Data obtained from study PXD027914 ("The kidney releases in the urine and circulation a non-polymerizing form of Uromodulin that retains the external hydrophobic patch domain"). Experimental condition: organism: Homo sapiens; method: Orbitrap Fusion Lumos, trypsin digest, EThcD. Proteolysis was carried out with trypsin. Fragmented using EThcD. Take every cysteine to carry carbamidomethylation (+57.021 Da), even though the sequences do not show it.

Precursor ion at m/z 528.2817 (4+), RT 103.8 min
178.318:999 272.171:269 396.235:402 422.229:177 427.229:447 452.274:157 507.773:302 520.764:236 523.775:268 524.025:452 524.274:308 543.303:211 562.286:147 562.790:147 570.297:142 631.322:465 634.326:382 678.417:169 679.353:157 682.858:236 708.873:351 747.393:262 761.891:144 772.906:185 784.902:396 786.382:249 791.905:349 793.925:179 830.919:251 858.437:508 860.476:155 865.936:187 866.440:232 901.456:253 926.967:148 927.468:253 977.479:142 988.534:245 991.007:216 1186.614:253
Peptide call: QIHFFGLGASAPVAMDALHK - strong, 90%
Formula: C97H148N26O25S; Precursor mass error: +7.0 ppm; Matched intensity: 55%; Backbone bonds with an ion: 10 of 19; Observed mass: 2109.098 Da; Residues whose order the peaks leave open: Q1-I2, F5-G6, G8-A9, S10-M15, L18-H19
Matched peaks: 570.297 (y11++), 634.326 (y13++), 866.440 (y17++), 452.274 (z4), 562.286 (z11++), 682.858 (z14++), 784.902 (z16++), 858.437 (z17++), 926.967 (z18++), 422.229 (b7++), 396.235 (c3), 543.303 (c4), 747.393 (c6), 860.476 (c7), 988.534 (c9), 772.906 (c15++), 865.936 (c17++), 991.007 (c19++), 520.764 (b10-H2O++), 523.775 (precursor-H2O++++), 524.025 (precursor-NH3++++), 524.274 (precursor-NH3++++ M+1), 562.790 (z11++ M+1), 927.468 (z18++ M+1)